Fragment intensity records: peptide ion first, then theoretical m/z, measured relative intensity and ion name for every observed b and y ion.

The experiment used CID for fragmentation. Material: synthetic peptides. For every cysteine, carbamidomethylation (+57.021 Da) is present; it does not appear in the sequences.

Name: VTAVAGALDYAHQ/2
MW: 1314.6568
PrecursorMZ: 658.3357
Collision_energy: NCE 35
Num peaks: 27
201.123 1 b(2)
272.160 7 b(3)
284.135 7 y(2)
355.172 7 y(3)
371.229 13 b(4)
437.706 1 y(8)^2
442.266 24 b(5)
473.225 3 y(9)^2
499.287 7 b(6)
518.236 24 y(4)
522.759 3 y(10)^2
558.278 13 y(11)^2
570.325 23 b(7)
585.301 17 b(12)^2
608.801 6 y(12)^2
633.263 48 y(5)
683.409 22 b(8)
746.347 49 y(6)
798.436 19 b(9)
817.384 21 y(7)
874.405 100 y(8)
945.442 70 y(9)
961.499 7 b(10)
1032.536 10 b(11)
1044.511 12 y(10)
1115.548 11 y(11)
1169.595 11 b(12)

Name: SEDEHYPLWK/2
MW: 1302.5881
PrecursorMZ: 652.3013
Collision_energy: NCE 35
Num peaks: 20
217.082 6 b(2)
332.109 8 b(3)
333.192 24 y(2)
422.229 15 y(6)^2
446.276 6 y(3)
461.151 4 b(4)
486.751 16 y(7)^2
543.329 100 y(4)
544.264 71 y(8)^2
579.249 6 b(9)^2
598.210 36 b(5)
608.785 8 y(9)^2
706.392 60 y(5)
761.274 70 b(6)
843.451 37 y(6)
858.326 4 b(7)
971.411 46 b(8)
972.494 30 y(7)
1087.521 19 y(8)
1157.490 37 b(9)

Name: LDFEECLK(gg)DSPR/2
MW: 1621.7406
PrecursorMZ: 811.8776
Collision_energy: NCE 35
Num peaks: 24
272.172 13 y(2)
359.204 45 y(3)
376.187 4 b(3)
474.231 42 y(4)
505.229 8 b(4)
559.767 6 y(8)^2
624.288 5 y(9)^2
632.779 1 b(9)^2
634.272 11 b(5)
697.822 100 y(10)^2
716.369 59 y(5)
724.822 2 b(11)^2
755.336 53 y(11)^2
794.303 34 b(6)
829.453 27 y(6)
907.387 18 b(7)
989.483 54 y(7)
1118.526 46 y(8)
1149.525 28 b(8)
1247.568 15 y(9)
1264.551 33 b(9)
1351.583 14 b(10)
1394.637 2 y(10)
1448.636 1 b(11)

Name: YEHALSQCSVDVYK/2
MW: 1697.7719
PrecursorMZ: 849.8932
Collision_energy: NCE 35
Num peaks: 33
310.176 9 y(2)
409.245 11 y(3)
430.172 10 b(3)
435.705 1 y(7)^2
495.211 3 b(8)^2
501.209 20 b(4)
524.271 11 y(4)
538.727 4 b(9)^2
543.250 3 y(9)^2
588.261 7 b(10)^2
614.293 46 b(5)
623.340 2 y(5)
645.775 7 b(11)^2
695.309 43 b(12)^2
701.325 9 b(6)
703.840 100 y(12)^2
710.372 13 y(6)
768.362 14 y(13)^2
776.840 8 b(13)^2
829.384 18 b(7)
870.403 20 y(7)
989.415 3 b(8)
998.461 13 y(8)
1076.447 2 b(9)
1085.493 73 y(9)
1175.515 10 b(10)
1198.577 59 y(10)
1269.614 36 y(11)
1290.542 17 b(11)
1389.610 17 b(12)
1406.673 2 y(12)
1535.716 2 y(13)
1552.674 5 b(13)

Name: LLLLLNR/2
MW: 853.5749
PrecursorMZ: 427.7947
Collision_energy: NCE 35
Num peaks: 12
175.119 1 y(1)
227.175 45 b(2)
289.162 8 y(2)
314.711 8 y(5)^2
340.259 23 b(3)
371.253 2 y(6)^2
402.246 29 y(3)
453.344 15 b(4)
515.330 32 y(4)
566.428 6 b(5)
628.414 100 y(5)
741.498 3 y(6)

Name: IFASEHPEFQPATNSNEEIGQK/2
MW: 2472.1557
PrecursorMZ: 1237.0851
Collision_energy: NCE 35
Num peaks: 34
445.277 6 y(4)
574.320 7 y(5)
685.330 48 b(6)
703.362 6 y(6)
782.383 2 b(7)
817.405 3 y(7)
885.908 3 b(16)^2
894.924 6 y(16)^2
904.437 8 y(8)
911.426 11 b(8)
963.453 3 y(17)^2
1018.480 7 y(9)
1027.974 2 y(18)^2
1058.494 24 b(9)
1071.492 12 y(19)^2
1107.009 16 y(20)^2
1119.528 14 y(10)
1164.032 8 b(21)^2
1180.543 6 y(21)^2
1186.553 97 b(10)
1190.565 6 y(11)
1283.605 2 b(11)
1287.618 100 y(12)
1354.643 11 b(12)
1415.676 9 y(13)
1455.690 11 b(13)
1562.745 20 y(14)
1569.733 9 b(14)
1656.765 7 b(15)
1691.787 8 y(15)
1770.808 7 b(16)
1788.840 99 y(16)
1899.851 10 b(17)
1925.899 3 y(17)